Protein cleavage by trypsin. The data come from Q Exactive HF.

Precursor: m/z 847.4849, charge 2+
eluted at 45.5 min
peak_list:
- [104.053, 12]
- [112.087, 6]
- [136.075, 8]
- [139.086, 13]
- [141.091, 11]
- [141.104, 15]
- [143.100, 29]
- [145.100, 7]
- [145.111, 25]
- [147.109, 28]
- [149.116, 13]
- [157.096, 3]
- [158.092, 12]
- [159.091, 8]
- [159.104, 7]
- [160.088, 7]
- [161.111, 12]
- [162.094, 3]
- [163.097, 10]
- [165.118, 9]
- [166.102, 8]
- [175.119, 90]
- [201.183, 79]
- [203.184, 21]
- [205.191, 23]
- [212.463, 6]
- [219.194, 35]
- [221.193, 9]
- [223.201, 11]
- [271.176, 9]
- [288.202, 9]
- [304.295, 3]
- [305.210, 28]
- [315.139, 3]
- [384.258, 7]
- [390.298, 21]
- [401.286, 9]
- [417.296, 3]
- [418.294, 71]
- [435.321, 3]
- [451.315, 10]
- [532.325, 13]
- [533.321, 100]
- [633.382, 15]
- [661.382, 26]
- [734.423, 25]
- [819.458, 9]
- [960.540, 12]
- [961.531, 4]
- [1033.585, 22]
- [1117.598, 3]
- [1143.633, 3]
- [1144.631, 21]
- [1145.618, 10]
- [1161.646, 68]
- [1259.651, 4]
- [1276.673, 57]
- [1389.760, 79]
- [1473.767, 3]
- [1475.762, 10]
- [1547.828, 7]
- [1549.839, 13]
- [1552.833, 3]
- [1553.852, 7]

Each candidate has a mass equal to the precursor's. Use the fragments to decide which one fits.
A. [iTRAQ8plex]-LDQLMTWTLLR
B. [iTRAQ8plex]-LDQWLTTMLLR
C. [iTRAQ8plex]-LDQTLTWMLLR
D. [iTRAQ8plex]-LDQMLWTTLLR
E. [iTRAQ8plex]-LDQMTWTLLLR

B, which is [iTRAQ8plex]-LDQWLTTMLLR. The matched b and y ions number 9 for A, 13 for B, 11 for C, 9 for D and 9 for E.

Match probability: 99%
Ions assigned: 533.32 = b2; 175.12 = y1; 418.29 = b1; 1161.65 = y9; 1276.67 = y10; 305.21 = tag ion; 661.38 = b3; 734.42 = y6; 1033.59 = y8; 1144.63 = b7-H2O; 390.30 = a1; 633.38 = y5; 532.33 = y4; 104.05 = imm(M); 960.54 = b5; 158.09 = y1-NH3; 1145.62 = b7-NH3; 271.18 = y2-NH3; 288.20 = y2; 401.29 = y3; 159.09 = imm(W); 384.26 = y3-NH3; 112.09 = imm(R-NH3); 1259.65 = y10-NH3; 1143.63 = y9-H2O